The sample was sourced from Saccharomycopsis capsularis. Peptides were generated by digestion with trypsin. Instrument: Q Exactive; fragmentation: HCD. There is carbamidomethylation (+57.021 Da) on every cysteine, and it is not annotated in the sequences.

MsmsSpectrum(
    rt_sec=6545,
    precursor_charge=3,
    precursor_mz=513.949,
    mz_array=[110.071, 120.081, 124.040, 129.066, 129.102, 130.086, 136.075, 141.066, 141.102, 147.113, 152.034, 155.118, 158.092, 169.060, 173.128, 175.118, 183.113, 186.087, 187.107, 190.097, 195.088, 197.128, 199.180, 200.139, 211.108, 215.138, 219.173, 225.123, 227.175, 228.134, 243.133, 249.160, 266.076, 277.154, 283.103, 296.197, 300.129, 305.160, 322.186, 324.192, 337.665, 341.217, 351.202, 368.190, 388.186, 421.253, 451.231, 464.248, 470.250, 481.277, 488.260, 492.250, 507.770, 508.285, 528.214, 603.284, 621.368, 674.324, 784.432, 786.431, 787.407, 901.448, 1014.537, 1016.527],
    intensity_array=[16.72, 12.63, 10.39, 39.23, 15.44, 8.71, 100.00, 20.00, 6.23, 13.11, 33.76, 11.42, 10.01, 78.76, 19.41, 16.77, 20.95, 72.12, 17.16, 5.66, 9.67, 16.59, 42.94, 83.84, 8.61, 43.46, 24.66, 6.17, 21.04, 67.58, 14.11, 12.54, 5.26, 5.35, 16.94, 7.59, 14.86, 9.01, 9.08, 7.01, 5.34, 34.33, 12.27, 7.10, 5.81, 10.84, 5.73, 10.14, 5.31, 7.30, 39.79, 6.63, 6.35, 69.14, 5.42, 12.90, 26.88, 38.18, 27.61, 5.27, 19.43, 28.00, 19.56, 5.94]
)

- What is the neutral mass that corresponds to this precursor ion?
  Evaluating 3 × (m/z − 1.00728) gives 1538.825 Da.

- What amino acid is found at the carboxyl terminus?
  Lysine, written K.

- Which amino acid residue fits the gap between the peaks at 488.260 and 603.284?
  The separation is 115.024, consistent with aspartate (D) at residue mass 115.027.

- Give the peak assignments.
  147.113 y1 | 351.202 y3 | 488.260 y4 | 603.284 y5 | 674.324 y6 | 337.665 y6 2+ | 787.407 y7 | 901.448 y8 | 451.231 y8 2+ | 1014.537 y9 | 507.770 y9 2+ | 186.087 b2 | 300.129 b3 | 129.102 y1-H2O | 130.086 y1-NH3 | 277.154 y2-NH3 | 470.250 y4-H2O | 169.060 b2-NH3 | 283.103 b3-NH3 | 508.285 b5-H2O | 621.368 b6-H2O | 158.092 a2 | 341.217 int. NLI | 110.071 H immonium | 120.081 F immonium

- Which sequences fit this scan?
  GQNLILNIADHGFK
How sure: 99%